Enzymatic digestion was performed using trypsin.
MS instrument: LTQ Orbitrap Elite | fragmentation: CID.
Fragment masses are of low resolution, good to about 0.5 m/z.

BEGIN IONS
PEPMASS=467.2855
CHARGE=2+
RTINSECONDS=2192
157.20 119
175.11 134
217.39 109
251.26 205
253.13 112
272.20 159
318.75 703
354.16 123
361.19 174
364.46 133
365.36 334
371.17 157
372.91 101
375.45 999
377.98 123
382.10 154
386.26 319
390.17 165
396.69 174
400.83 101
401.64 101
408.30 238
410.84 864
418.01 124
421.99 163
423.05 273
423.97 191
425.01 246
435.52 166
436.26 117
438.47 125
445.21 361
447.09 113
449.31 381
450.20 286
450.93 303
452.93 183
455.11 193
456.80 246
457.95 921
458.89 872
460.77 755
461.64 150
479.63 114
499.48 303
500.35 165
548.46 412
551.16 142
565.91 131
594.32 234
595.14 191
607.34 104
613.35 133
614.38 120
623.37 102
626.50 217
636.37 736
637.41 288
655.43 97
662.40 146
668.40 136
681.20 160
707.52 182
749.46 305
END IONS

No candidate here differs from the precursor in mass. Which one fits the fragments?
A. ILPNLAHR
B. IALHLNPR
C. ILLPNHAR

B, which is IALHLNPR. Compare the matched b and y ions: 6 for A, 12 for B and 6 for C.

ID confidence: very likely
Peak annotations: 175.11 [y1+] | 272.20 [y2+] | 386.26 [y3+] | 499.48 [y4+] | 636.37 [y5+] | 318.75 [y5++] | 749.46 [y6+] | 375.45 [y6++] | 410.84 [y7++] | 548.46 [b5+] | 662.40 [b6+] | 157.20 [a2+] | 637.41 [y5+ isotope]